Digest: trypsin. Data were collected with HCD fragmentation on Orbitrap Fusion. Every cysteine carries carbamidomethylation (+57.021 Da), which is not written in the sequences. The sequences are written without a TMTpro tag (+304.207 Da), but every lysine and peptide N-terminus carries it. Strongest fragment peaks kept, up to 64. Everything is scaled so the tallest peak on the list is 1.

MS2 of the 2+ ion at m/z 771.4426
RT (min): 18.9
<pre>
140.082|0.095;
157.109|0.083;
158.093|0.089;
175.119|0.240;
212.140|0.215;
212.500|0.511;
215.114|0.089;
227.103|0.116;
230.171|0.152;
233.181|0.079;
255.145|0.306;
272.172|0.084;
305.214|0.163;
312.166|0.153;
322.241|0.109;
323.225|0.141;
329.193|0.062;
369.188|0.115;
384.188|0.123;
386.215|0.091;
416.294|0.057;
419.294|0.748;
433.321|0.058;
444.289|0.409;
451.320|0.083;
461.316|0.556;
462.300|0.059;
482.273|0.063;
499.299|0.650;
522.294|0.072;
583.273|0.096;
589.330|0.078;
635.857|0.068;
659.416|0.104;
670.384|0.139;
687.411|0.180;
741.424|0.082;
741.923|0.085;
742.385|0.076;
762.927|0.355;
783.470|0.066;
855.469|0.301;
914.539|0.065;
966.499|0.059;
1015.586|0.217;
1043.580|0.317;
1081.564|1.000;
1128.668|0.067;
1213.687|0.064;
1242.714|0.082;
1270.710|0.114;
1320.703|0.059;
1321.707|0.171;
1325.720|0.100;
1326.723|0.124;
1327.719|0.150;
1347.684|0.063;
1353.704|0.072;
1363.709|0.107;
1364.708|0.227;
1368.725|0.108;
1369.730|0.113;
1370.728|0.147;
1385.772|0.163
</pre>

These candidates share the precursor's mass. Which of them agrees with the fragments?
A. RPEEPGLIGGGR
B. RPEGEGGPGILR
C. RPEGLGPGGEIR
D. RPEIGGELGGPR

The answer is D.

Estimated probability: 99%
Annotation: y1-H2O (157.109) | y1-NH3 (158.093) | y1 (175.119) | PE internal (227.103) | y2-NH3 (255.145) | y2 (272.172) | intact tag (305.214) | y3-NH3 (312.166) | y3 (329.193) | y4-NH3 (369.188) | y4 (386.215) | a1 (433.321) | b1 (461.316) | y5-NH3 (482.273) | y5 (499.299) | b7^2 (522.294) | PEIGGE internal (583.273) | b10^2 (635.857) | a3 (659.416) | b3-NH3 (670.384) | b3 (687.411) | y8 (742.385) | precursor-NH3^2 (762.927) | b4-NH3 (783.470) | y9 (855.469) | b6 (914.539) | y10-H2O (966.499) | a7 (1015.586) | b7 (1043.580) | y11 (1081.564) | b9 (1213.687) | a10 (1242.714) | b10 (1270.710)